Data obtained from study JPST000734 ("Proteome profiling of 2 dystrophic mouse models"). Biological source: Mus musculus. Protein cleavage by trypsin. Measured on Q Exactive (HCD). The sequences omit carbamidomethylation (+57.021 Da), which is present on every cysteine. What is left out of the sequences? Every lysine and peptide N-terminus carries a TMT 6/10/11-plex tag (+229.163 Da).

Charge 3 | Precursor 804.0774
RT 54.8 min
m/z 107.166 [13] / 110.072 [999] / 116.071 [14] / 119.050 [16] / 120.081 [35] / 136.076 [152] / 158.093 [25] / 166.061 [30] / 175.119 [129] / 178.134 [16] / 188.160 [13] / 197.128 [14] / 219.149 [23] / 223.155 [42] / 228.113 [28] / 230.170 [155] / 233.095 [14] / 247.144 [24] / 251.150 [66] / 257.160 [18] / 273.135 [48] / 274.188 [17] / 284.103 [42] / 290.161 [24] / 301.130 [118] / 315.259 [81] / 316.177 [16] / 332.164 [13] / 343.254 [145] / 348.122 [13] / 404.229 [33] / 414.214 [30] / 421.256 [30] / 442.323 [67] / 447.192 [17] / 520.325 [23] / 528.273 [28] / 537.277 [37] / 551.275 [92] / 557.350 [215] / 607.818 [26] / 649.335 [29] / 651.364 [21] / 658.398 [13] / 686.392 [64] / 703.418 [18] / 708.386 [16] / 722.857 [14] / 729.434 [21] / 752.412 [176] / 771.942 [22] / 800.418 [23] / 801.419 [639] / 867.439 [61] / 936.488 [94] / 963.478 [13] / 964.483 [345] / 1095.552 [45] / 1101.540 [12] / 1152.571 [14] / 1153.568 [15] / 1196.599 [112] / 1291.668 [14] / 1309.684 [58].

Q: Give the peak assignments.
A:
110.07: imm H
120.08: imm F
136.08: imm Y
158.09: y1-NH3
175.12: y1
219.15: internal-VF-CO
223.16: internal-HL-CO
230.17: intact tag
233.10: internal-TM
247.14: internal-VF
251.15: internal-HL
257.16: y2-NH3
273.14: internal-YH-CO
274.19: y2
301.13: internal-YH
315.26: a1
332.16: internal-TMV
343.25: b1
348.12: internal-DTM
404.23: y3-NH3
414.21: internal-YHL
421.26: y3
442.32: b2
447.19: internal-VDTM
520.33: y4
551.28: b7 2+
557.35: b3
607.82: b8 2+
649.34: b9-H2O 2+
651.36: y5
658.40: a4
686.39: b4
722.86: b10 2+
752.41: y6
801.42: b5
867.44: y7
936.49: a6
964.48: b6
1095.55: y9
1101.54: b7
1196.60: y10
1291.67: y11-H2O
1309.68: y11

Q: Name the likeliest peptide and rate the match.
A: IVDEDYHLTEVDTMVFVR
Probability correct: 0.99

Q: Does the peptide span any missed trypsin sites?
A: It has none.

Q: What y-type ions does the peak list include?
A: y1, y2, y3, y4, y5, y6, y7, y9, y10 and y11.

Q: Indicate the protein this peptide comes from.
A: Myosin light chain kinase 2, skeletal/cardiac muscle (Mylk2, Q8VCR8), residues 388 to 405.

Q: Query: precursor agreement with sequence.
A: The error is +0.6 ppm relative to the theoretical m/z of 804.0769.